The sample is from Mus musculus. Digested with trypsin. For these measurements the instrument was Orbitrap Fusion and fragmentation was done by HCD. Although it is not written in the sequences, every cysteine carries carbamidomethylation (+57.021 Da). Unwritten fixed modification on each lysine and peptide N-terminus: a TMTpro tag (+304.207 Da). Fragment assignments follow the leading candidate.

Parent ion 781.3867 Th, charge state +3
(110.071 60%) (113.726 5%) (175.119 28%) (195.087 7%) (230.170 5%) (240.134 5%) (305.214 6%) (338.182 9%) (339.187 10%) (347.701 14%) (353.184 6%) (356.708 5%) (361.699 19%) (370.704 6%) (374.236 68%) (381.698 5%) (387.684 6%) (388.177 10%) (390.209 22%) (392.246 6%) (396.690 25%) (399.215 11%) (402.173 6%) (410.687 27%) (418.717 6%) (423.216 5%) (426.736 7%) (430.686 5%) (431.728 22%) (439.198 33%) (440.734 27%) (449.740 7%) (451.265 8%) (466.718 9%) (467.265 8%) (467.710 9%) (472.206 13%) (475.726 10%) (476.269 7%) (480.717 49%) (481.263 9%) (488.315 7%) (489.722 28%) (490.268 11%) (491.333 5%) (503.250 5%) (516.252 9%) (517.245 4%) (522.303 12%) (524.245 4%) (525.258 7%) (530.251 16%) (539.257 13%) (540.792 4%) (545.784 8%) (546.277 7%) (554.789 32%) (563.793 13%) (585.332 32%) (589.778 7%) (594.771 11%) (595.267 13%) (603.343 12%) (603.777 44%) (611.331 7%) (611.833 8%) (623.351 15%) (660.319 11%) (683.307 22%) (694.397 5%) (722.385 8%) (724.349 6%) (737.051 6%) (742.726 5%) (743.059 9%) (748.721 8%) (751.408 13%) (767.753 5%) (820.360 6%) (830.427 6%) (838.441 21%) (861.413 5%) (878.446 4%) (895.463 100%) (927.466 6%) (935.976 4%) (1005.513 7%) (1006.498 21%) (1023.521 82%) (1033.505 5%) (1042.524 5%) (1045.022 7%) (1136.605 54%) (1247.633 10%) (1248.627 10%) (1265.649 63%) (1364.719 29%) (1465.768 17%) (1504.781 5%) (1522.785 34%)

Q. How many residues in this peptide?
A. Length: 18 residues.

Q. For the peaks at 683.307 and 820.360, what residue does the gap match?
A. The peaks are 137.053 apart, matching histidine (H) with residue mass 137.059.

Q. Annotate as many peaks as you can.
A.
895.463 → y8
1023.521 → y9
1265.649 → y11
110.071 → Imm-H
1136.605 → y10
480.717 → b6-H2O 2+
603.777 → b8 2+
1522.785 → y14
439.198 → b5 2+
554.789 → b8-H3PO4 2+
585.332 → b3-H3PO4
1364.719 → y12
175.119 → y1
489.722 → b6 2+
410.687 → b4 2+
440.734 → b6-H3PO4 2+
683.307 → b3
390.209 → b5-H3PO4 2+
1006.498 → y9-NH3
838.441 → y7
361.699 → b4-H3PO4 2+
1465.768 → y13
530.251 → b7-H2O 2+
623.351 → y5
751.408 → y6
595.267 → b8-NH3 2+
539.257 → b7 2+
522.303 → y4
594.771 → b8-H2O 2+
490.268 → b7-H3PO4 2+
660.319 → b9 2+
1248.627 → y11-NH3
1247.633 → y11-H2O
338.182 → y2
451.265 → y3
722.385 → b4-H3PO4
748.721 → parent-H3PO4 3+
611.833 → b9-H3PO4 2+ 13C
195.087 → internal HG
1005.513 → y9-H2O
611.331 → b9-H3PO4 2+
830.427 → y15 2+
305.214 → tag ion
402.173 → b4-NH3 2+
927.466 → y17-NH3 2+
724.349 → b10 2+
820.360 → b4
1504.781 → y14-H2O
430.686 → b5-NH3 2+
935.976 → y17 2+

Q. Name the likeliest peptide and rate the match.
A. S(+79.97)PNHGTVELQGSQTALYR [0.99]

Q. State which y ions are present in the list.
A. y1, y2, y3, y4, y5, y6, y7, y8, y9, y10, y11, y12, y13, y14, y15 and y17.

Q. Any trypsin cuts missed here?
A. No missed sites.